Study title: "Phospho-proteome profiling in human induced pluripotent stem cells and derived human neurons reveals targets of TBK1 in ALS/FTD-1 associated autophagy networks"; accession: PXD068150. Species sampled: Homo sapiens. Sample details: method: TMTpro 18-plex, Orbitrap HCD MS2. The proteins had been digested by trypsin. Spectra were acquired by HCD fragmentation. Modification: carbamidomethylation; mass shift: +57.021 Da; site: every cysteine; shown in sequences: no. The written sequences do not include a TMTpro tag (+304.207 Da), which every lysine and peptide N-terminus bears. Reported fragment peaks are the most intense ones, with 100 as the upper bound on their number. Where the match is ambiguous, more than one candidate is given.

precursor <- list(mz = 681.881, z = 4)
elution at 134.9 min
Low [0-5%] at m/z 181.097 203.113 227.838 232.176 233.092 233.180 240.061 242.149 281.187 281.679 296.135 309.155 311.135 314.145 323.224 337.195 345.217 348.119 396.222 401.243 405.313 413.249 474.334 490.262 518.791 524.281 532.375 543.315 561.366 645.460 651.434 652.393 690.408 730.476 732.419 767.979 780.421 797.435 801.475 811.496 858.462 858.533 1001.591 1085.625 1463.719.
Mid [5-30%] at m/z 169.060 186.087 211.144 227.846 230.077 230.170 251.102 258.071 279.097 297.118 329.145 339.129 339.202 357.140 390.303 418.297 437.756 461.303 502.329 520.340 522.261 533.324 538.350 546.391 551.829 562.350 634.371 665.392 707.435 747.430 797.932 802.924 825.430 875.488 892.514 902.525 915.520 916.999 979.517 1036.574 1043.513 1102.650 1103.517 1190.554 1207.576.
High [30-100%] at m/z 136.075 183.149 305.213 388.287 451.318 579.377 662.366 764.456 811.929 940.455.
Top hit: IDEYDYSKPIQGQQK (near certain)
Modified residues: only the fixed ones | Elemental formula: C104[13C]21H197N23[15N]6O37 | Theoretical neutral mass: 2723.4952 Da | Explained intensity: 69% | Cleavages seen: 13 of 14 | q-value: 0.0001 | Order not shown by the fragments: P9-I10
Identified fragments:
136.075 imm. Y
183.149 int PI-28
186.087 int QG
211.144 int PI
233.092 int YS-18
242.149 int IQ
251.102 int YS
279.097 int YD
281.679 y2-17^2
305.213 tag ion
314.145 int QGQ
339.202 int PIQ
390.303 a1
396.222 int PIQG
418.297 b1
451.318 y1
502.329 int SK-18
520.340 int SK
524.281 int PIQGQ
533.324 b2
543.315 y7-17^2
551.829 y7^2
561.366 y2-18
562.350 y2-17
579.377 y2
634.371 a3
662.366 b3
690.408 y3-17
707.435 y3
730.476 int SKPI
747.430 y4-17
764.456 y4
767.979 y8^2
797.435 a4
802.924 b8-18^2
811.496 y9^2
811.929 b8^2
825.430 b4
875.488 y5-17
892.514 y5
916.999 b10^2
940.455 b5
1085.625 y7-17
1102.650 y7
1103.517 b6
1190.554 b7